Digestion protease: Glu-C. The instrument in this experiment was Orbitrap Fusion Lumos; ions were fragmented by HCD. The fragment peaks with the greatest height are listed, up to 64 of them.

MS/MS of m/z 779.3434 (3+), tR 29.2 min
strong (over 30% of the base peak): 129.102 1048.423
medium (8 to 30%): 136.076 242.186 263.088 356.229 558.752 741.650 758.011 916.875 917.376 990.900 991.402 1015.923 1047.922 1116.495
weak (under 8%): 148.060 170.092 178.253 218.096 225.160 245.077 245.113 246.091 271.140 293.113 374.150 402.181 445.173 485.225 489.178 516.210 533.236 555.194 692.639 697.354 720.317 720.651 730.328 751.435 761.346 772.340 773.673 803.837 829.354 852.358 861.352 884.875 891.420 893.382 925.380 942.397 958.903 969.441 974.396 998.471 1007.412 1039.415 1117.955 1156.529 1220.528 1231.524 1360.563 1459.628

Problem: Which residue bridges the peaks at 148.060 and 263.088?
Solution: That is a gap of 115.028, so it matches aspartate (D) (residue mass 115.027).

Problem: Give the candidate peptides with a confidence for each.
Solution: {"LKNMQDM[Oxidation]VEDYRNKYEDE": "very strong, 99%"}

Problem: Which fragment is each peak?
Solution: Imm-Y at 136.076; y1 at 148.060; b2-17 at 225.160; b2 at 242.186; y2-18 at 245.077; y2 at 263.088; b3 at 356.229; int. NMQ at 374.150; int. NMQD at 489.178; y4 at 555.194; y8^2 at 558.752; y17^3 at 741.650; parent-64^3 at 758.011; b12-18^2 at 761.346; parent-17^3 at 773.673; y12^2 at 803.837; y13-64^2 at 829.354; y13^2 at 861.352; b14^2 at 891.420; y14-64^2 at 893.382; y14-17^2 at 916.875; y14-17^2 iso1 at 917.376; y14^2 at 925.380; y15-64^2 at 958.903; y15^2 at 990.900; y15^2 iso1 at 991.402; y16-64^2 at 1015.923; y16-17^2 at 1039.415; y16^2 at 1047.922; y16^2 iso1 at 1048.423; y8 at 1116.495; b10-64 at 1156.529; b10 at 1220.528; y9 at 1231.524; y10 at 1360.563; y11 at 1459.628